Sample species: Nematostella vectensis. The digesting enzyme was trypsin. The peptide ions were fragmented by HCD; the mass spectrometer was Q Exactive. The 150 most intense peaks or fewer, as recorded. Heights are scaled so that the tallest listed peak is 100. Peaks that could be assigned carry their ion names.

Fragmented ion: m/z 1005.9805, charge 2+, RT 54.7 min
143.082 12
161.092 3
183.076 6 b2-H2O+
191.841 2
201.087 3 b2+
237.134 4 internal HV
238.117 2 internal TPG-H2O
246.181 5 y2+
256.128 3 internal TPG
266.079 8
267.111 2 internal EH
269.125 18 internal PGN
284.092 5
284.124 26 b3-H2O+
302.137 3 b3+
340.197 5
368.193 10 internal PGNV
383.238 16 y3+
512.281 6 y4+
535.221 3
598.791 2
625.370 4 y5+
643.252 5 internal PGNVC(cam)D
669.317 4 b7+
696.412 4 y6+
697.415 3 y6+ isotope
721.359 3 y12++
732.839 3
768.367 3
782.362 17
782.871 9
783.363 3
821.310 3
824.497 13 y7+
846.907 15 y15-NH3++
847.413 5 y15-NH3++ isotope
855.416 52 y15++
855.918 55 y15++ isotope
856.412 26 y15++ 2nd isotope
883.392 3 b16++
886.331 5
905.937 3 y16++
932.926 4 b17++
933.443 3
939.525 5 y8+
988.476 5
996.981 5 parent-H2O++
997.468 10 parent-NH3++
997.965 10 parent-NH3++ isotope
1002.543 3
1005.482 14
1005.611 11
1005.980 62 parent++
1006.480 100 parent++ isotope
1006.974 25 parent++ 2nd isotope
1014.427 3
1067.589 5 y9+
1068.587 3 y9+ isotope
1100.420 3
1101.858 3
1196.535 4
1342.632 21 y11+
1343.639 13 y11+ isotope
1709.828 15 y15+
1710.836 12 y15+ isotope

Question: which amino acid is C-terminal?
K = lysine.

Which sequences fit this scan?
(ac)-ASTPGNVC(cam)DQDKAIEHVK
Confidence: 99%

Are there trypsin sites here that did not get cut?
1 (after K12).

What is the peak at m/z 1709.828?
m/z 1709.828 is y15+: the last 15 residues (PGNVCDQDKAIEHVK), charge 1+.

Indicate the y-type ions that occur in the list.
y2, y3, y4, y5, y6, y7, y8, y9, y11, y12, y15 and y16.